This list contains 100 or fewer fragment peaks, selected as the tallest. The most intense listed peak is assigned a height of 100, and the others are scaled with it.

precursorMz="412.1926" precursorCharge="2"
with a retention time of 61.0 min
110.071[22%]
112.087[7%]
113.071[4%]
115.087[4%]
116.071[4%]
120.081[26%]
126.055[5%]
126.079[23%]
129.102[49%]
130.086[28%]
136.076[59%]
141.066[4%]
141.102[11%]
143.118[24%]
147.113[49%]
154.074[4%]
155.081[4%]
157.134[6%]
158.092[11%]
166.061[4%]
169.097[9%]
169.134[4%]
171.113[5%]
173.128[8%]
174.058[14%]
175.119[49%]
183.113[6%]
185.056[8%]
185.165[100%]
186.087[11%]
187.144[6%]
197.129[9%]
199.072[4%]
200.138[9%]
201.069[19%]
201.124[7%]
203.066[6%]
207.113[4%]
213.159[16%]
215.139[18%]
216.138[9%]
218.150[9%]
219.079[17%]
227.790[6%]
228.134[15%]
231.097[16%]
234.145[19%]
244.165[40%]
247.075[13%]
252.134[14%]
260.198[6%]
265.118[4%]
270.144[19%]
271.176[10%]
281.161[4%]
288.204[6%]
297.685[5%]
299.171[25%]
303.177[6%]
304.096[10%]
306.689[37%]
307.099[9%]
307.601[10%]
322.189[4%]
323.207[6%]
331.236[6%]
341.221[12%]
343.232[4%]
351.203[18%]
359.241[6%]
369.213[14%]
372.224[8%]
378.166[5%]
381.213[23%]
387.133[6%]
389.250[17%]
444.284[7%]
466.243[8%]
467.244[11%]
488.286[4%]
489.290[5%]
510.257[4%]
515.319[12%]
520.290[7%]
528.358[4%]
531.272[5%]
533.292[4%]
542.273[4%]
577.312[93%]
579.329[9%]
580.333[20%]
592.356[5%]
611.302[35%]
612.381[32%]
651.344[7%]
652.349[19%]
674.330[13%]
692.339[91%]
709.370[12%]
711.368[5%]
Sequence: MDGMTIR
Certainty: 0.99
Lower-ranked matches: none close
Precursor mass error: -2.6 ppm; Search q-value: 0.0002; Precursor neutral mass: 822.371 Da
What each peak is:
| m/z | ion |
|---|---|
| 112.087 | R-NH3 immonium |
| 158.092 | y1-NH3 |
| 175.119 | y1 |
| 219.079 | a2 |
| 247.075 | b2 |
| 252.134 | y4-NH3(2+) |
| 271.176 | y2-NH3 |
| 288.204 | y2 |
| 304.096 | b3 |
| 372.224 | y3-NH3 |
| 389.250 | y3 |
| 520.290 | y4 |
| 577.312 | y5 |
| 674.330 | y6-H2O |
| 692.339 | y6 |

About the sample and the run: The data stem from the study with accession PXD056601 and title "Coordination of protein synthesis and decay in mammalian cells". The sample material stems from Mus musculus. Peptides were produced with trypsin as the protease. Instrument: Orbitrap Exploris 480; fragmentation: HCD.